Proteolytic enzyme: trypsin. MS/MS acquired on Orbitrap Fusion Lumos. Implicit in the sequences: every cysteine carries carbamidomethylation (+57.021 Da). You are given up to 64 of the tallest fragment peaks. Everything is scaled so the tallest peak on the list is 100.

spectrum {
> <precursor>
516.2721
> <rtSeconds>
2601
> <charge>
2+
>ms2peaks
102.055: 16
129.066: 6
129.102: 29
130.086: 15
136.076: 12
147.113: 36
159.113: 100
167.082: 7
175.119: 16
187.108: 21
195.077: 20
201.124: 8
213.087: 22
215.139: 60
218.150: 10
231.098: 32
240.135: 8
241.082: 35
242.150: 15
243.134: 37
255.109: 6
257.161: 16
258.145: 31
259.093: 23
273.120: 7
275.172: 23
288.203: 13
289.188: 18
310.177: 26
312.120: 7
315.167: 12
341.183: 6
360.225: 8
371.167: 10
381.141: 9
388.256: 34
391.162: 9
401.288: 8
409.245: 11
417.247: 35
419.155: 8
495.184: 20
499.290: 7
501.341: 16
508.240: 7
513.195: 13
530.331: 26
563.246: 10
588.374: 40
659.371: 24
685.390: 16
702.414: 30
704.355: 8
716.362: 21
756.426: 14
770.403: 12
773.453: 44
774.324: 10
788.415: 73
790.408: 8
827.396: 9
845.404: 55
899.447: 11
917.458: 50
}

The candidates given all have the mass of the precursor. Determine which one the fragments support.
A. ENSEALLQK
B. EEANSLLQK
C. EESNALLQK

Answer: B, EEANSLLQK.

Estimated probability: 99%
Assignments: 147.113 is y1; 275.172 is y2; 388.256 is y3; 501.341 is y4; 588.374 is y5; 702.414 is y6; 773.453 is y7; 259.093 is b2; 129.102 is y1-H2O; 130.086 is y1-NH3; 257.161 is y2-H2O; 258.145 is y2-NH3; 685.390 is y6-NH3; 756.426 is y7-NH3; 241.082 is b2-H2O; 312.120 is b3-H2O; 513.195 is b5-H2O; 102.055 is a1; 231.098 is a2; 255.109 is internal ANS-H2O; 273.120 is internal ANS; 315.167 is internal NSL